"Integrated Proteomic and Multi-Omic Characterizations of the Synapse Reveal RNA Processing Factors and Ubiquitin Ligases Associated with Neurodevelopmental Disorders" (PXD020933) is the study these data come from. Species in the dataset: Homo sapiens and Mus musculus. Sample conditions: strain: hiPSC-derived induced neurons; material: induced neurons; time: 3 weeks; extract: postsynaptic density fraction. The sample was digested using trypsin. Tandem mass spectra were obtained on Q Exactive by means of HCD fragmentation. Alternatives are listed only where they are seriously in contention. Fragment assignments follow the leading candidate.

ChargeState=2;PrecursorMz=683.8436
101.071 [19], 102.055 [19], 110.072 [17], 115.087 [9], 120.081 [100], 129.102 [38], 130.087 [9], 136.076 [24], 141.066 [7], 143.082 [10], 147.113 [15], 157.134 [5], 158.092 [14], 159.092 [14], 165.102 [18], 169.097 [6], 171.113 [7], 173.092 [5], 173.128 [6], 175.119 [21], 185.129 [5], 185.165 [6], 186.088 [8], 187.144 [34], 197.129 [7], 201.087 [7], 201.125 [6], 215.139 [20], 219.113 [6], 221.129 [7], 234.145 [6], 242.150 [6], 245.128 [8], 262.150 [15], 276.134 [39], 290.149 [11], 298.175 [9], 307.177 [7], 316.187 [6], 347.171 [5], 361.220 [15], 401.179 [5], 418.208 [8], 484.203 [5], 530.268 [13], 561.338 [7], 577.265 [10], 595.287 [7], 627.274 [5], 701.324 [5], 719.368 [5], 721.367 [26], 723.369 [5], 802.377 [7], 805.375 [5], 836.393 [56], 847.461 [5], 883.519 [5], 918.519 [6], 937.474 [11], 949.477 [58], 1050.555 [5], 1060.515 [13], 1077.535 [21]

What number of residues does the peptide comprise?
12 residues long.

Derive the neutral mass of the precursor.
(m/z − 1.00728) × 2 = 1365.673 Da.

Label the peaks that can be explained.
y1 at 175.119 | y2 at 262.150 | y3 at 361.220 | y5 at 561.338 | y6 at 721.367 | y7 at 836.393 | y8 at 949.477 | y9 at 1077.535 | b2 at 143.082 | b3 at 290.149 | b4 at 418.208 | y1-NH3 at 158.092 | y9-NH3 at 1060.515 | y9-H2O 2+ at 530.268 | b4-NH3 at 401.179 | a2 at 115.087 | int(SI-CO) at 173.128 | int(SI) at 201.125 | int(AF) at 219.113 | int(QL) at 242.150 | int(FQ) at 276.134 | int(AFQ) at 347.171 | immonium Q at 101.071 | immonium F at 120.081

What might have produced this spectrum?
* AAFQLDC(+57.02)SIVSR | 99%

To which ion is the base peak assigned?
Identity of m/z 120.081: immonium F - the immonium ion of phenylalanine.

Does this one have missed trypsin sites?
Missed sites: 0.

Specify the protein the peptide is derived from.
Immunoglobulin superfamily member 3 (IGSF3, O75054, Homo sapiens), residues 968 to 979.

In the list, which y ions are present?
y1, y2, y3, y5, y6, y7, y8 and y9.